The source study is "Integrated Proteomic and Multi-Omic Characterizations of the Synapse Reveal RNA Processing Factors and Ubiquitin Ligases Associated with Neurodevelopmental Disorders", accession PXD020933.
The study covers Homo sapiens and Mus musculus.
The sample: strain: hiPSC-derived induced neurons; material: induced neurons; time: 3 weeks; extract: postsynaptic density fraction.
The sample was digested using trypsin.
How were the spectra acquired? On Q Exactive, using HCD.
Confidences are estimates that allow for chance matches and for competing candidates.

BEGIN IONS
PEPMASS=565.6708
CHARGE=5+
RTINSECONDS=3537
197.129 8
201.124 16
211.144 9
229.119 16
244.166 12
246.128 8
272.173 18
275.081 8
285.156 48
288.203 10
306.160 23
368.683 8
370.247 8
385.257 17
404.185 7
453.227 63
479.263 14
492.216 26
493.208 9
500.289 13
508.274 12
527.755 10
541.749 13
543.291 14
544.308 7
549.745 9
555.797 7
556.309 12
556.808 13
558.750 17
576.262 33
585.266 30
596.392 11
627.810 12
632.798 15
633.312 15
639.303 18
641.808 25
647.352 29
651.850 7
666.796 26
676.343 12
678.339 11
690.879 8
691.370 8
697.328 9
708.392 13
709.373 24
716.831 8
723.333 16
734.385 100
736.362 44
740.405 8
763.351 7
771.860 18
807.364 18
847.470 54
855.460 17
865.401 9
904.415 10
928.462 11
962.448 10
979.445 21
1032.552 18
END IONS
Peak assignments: 453.227 (y(3)) | 736.362 (y(5)) | 576.262 (b(10)-H2O++) | 585.266 (b(10)++) | 666.796 (y(10)++) | 492.216 (b(8)++) | 641.808 (b(11)++) | 306.160 (y(2)) | 979.445 (y(7)) | 639.303 (y(4)) | 771.860 (y(12)++) | 558.750 (y(8)++) | 723.333 (y(11)++) | 632.798 (b(11)-H2O++) | 541.749 (b(9)++) | 549.745 (y(8)-H2O++) | 865.401 (y(6)) | 368.683 (y(5)++) | 763.351 (y(12)-NH3++)
First choice: ALKC(cam)EEHDVSLPLSEHNEPWFMR
Chance of being right: 0.99
Backbone bonds with an ion: 13 of 22
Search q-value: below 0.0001
Neutral mass: 2823.318 Da
Order not fixed by the main ion series: A1-D8, S14-E15, M22-R23